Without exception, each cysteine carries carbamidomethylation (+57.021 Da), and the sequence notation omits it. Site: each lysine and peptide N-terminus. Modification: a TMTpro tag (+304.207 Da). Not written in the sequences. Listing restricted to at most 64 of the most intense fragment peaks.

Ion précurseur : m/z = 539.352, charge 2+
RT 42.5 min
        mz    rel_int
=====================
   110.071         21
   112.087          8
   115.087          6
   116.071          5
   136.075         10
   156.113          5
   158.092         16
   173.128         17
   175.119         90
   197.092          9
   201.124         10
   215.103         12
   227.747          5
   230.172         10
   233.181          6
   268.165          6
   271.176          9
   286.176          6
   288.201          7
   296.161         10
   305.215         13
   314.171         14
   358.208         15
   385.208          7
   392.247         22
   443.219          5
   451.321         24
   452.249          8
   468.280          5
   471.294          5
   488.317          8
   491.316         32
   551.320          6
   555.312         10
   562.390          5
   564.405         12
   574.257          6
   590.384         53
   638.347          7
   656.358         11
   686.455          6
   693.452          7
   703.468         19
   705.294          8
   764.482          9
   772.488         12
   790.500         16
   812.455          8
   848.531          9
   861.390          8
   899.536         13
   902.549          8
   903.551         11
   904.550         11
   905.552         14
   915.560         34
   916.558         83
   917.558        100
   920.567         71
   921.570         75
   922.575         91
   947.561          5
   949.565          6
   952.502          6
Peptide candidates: {"SVVISLR": "99%"}
Modified residues: only the fixed ones | Bonds covered: 6 of 6 | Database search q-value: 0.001 | Taxon: Homo sapiens | Observed mass: 1076.689 Da | Stretches of unproven order: none
Labelled peaks: [(175.119, "y(1)"), (288.201, "y(2)"), (488.317, "y(4)"), (686.455, "y(6)"), (392.247, "b(1)"), (491.316, "b(2)"), (590.384, "b(3)"), (703.468, "b(4)"), (790.500, "b(5)"), (158.092, "y(1)-NH3"), (271.176, "y(2)-NH3"), (358.208, "y(3)-NH3"), (471.294, "y(4)-NH3"), (772.488, "b(5)-H2O"), (562.390, "a(3)"), (112.087, "R-NH3 immonium"), (305.215, "intact tag")]

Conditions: Sample organism: Homo sapiens. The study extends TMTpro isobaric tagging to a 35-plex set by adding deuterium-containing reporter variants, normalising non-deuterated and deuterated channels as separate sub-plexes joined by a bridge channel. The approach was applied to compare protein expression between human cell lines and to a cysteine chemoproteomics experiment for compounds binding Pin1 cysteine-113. Experimental condition: material: cells. Digestion: trypsin. Tandem mass spectra were obtained by HCD.